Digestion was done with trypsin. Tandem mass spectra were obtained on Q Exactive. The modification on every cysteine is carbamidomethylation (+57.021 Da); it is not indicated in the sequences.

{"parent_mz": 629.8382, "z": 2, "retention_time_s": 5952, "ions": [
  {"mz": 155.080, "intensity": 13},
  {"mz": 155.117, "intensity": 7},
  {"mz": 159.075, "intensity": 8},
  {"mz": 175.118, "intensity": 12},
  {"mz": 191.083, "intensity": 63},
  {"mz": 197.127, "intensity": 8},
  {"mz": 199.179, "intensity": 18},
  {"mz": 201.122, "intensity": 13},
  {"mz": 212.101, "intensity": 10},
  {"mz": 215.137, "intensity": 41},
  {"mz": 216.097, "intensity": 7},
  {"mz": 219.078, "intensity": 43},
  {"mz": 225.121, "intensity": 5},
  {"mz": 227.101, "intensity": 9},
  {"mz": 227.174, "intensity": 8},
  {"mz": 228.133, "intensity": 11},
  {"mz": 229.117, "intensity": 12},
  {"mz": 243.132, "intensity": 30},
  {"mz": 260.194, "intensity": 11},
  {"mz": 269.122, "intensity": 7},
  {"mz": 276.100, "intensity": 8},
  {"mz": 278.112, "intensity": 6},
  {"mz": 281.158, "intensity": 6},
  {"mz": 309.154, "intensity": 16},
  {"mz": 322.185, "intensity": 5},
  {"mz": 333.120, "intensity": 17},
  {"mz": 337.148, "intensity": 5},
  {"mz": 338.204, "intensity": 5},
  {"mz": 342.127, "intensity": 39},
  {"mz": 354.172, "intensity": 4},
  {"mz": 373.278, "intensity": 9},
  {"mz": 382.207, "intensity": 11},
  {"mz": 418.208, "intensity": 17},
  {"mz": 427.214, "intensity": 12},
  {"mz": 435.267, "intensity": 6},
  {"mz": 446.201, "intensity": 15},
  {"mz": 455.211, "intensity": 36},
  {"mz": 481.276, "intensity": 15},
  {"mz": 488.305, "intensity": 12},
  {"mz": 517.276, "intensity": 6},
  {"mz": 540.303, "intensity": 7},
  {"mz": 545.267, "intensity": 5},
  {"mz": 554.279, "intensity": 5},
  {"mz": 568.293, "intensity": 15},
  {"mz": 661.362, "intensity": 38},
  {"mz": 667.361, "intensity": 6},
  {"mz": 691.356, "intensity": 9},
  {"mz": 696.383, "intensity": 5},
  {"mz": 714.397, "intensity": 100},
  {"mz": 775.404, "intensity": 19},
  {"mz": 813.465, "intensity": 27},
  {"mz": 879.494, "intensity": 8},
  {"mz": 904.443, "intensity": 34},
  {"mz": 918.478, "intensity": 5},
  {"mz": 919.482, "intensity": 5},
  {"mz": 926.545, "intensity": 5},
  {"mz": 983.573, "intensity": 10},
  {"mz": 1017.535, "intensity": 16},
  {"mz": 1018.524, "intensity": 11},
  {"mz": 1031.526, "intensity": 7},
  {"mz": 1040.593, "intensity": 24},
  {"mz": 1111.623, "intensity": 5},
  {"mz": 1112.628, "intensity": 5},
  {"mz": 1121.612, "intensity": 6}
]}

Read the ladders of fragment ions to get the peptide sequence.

Given a precursor m/z of 629.8382 and a charge of 2+, the neutral mass equals 1257.662 Da.

y series, read from the C-terminus, beginning at water plus a proton (19.018):
y2 260.194: +241.176 = a gap that may be K + L/I (this step gives no order)
y3 373.278: +113.084 = L/I
y4 488.305: +115.027 = D
y6 714.397: +226.092 = a gap that may be E + P (this step gives no order)
y7 813.465: +99.068 = V
y8 926.545: +113.080 = L/I
y9 983.573: +57.028 = G
y10 1040.593: +57.020 = G
y11 1111.623: +71.030 = A
Difference between MH+ and the last y ion: 147.05 = M(+15.99)

b series read N-terminus first; origin at a proton (1.007):
b2 219.078: +218.071 = a gap that may be A + M(+15.99), or M + S (this step gives no order)
b3 276.100: +57.022 = G
b4 333.120: +57.020 = G
b5 446.201: +113.081 = L/I
b6 545.267: +99.066 = V

Partial sequence: M(+15.99)AGGLV{226.092}DL{241.176}. I and L are not distinguished.

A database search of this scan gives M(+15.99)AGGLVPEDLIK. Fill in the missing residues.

226.092: PE, 226.095 by calculation
241.176: IK, 241.179 by calculation
The whole peptide comes to 1257.664 Da, against 1257.662 measured.

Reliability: 0.99
Peaks accounted for:
155.080: b2-CH4SO
191.083: a2
212.101: b3-CH4SO
219.078: b2
228.133: internal GGL
260.194: y2
269.122: b4-CH4SO
276.100: b3
333.120: b4
342.127: internal PED
373.278: y3
382.207: b5-CH4SO
418.208: a5
446.201: b5
455.211: internal PEDL
481.276: b6-CH4SO
488.305: y4
517.276: a6
545.267: b6
568.293: internal PEDLI
696.383: y6-H2O
714.397: y6
813.465: y7
926.545: y8
983.573: y9
1040.593: y10
1111.623: y11
1112.628: y11 M+1